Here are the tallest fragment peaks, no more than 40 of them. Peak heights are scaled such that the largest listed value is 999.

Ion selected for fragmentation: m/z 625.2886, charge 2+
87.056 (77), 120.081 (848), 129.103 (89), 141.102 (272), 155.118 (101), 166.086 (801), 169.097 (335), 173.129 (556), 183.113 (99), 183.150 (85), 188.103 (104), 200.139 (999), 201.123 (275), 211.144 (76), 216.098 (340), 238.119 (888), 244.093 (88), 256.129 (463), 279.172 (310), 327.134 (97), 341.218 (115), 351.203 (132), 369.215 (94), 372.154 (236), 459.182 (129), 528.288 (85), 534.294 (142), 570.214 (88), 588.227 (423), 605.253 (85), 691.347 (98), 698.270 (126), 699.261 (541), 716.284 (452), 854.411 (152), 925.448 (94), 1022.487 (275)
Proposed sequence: NTENEQPASIF
Posterior probability: 99%
Formula: C53H80N14O21 | Mass error: +0.3 ppm | Share of listed intensity explained: 77% | Cleavages seen: 6 of 10 | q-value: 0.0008 | Organism: Saccharomyces cerevisiae | Neutral mass: 1248.563 Da | Order not shown by the fragments: N1-T2, E3-N4, P7-S9
Fragment matches: 238.119 is int PAS-H2O, 120.081 is imm F, 166.086 is y1, 173.129 is int SI-CO, 699.261 is b6-NH3, 256.129 is int PAS, 716.284 is b6, 588.227 is b5, 216.098 is b2, 169.097 is int PA, 279.172 is y2, 201.123 is int SI, 141.102 is int PA-CO, 372.154 is int NEQ, 534.294 is y5, 459.182 is b4, 698.270 is b6-H2O, 188.103 is a2, 183.113 is int SI-H2O, 327.134 is b3-H2O, 369.215 is int PASI, 570.214 is b5-H2O, 244.093 is int EN, 87.056 is a1

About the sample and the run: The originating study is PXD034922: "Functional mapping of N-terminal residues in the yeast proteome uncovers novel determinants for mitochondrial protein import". Sample from Saccharomyces cerevisiae. Experimental condition: strain: BY4741; material: cells; genotype: MAK3-protein A tagged; treatment: bait Mak3p (NatC); extract: IgG affinity purification of translating ribosomes (sel-TRAP). Protease for the digest: trypsin. Spectra were acquired by HCD fragmentation; the instrument was Q Exactive.